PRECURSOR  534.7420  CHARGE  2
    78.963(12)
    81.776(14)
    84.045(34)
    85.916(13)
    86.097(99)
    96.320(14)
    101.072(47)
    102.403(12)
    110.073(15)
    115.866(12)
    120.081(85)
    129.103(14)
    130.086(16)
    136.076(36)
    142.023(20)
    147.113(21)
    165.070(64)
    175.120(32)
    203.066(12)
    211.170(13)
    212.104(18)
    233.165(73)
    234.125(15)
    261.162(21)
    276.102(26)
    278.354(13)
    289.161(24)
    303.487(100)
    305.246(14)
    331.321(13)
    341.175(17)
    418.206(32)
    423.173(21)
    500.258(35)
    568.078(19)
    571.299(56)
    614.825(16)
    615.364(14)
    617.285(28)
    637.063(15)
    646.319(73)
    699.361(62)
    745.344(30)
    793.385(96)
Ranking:
* M(+15.99)QFLDENR - very high
Formula: C44H69N13O16S; Precursor mass error: -1.1 ppm; Cleavages seen: 5 of 7; Organism: Drosophila melanogaster; Measured neutral mass: 1067.469 Da
Matched peaks:
imm. E-18: 84.045
imm. L/I: 86.097
imm. Q: 101.072
imm. F: 120.081
y1: 175.120
b2-64: 212.104
b2: 276.102
y2: 289.161
y3: 418.206
b3: 423.173
y5: 646.319
y6: 793.385

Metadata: Sampled organism(s): Drosophila melanogaster. Conditions of this sample: material: cultured cells; medium: Schneider's Drosophila medium; time: 48 h. Enzyme: trypsin. MS/MS on Q Exactive HF, fragmentation by HCD.